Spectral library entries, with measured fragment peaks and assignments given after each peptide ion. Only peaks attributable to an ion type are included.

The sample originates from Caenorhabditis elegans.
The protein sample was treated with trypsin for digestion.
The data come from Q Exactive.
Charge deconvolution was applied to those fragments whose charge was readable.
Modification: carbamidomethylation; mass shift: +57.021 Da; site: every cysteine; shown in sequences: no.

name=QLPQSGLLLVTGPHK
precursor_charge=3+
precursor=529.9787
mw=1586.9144
Ion m/z	relative abundance	label
539.293	100	y5
638.362	85	y6
214.155	73	a2
751.445	66	y7
1346.778	63	y13
1121.669	55	y11
226.118	48	int. PQ
438.245	34	y4
706.386	31	b7-H2O
596.339	29	int. PQSGLL
864.529	28	y8
483.256	22	int. PQSGL
819.470	21	b8-H2O
381.224	18	y3
593.302	16	b6-H2O
242.150	16	b2
1231.710	12	y12-H2O
313.150	12	int. PQS
1328.765	11	y13-H2O
198.122	11	int. PQ-CO
724.399	11	b7
620.347	10	y6-H2O
932.551	10	b9-H2O
1034.632	9	y10
370.173	9	int. PQSG
521.283	8	y5-H2O
284.170	8	y2
224.139	8	b2-H2O
611.314	7	b6
235.119	6	int. PH
393.189	6	int. TGPH
258.145	6	int. SGL
837.481	6	b8
371.228	5	int. SGLL
199.181	5	int. LL-CO
225.123	5	b2-NH3
147.113	5	y1
1249.726	4	y12
977.613	4	y9
266.160	4	y2-H2O
363.213	3	y3-H2O
292.139	3	int. GPH
227.175	3	int. LL
420.232	3	y4-H2O
Estimated probability: 99%

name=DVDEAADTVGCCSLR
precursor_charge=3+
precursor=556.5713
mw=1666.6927
Ion m/z	relative abundance	label
752.315	100	y6
187.107	58	a2
535.262	21	y4
316.115	19	int. DEA
245.076	16	int. DE
215.102	13	b2
695.297	12	y5
952.433	6	y8
175.119	5	y1
217.081	4	int. DT
530.208	4	b5
387.148	4	int. DEAA
330.129	3	b3
288.201	3	y2
1067.450	3	y9
376.664	2	y6^2+
Estimated probability: 99%

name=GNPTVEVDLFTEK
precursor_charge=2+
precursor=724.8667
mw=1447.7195
Ion m/z	relative abundance	label
980.492	100	y8
1180.612	97	y10
147.113	70	y1
1079.550	69	y9
1277.656	63	y11
639.335	55	y11^2+
851.450	44	y7
Estimated probability: 99%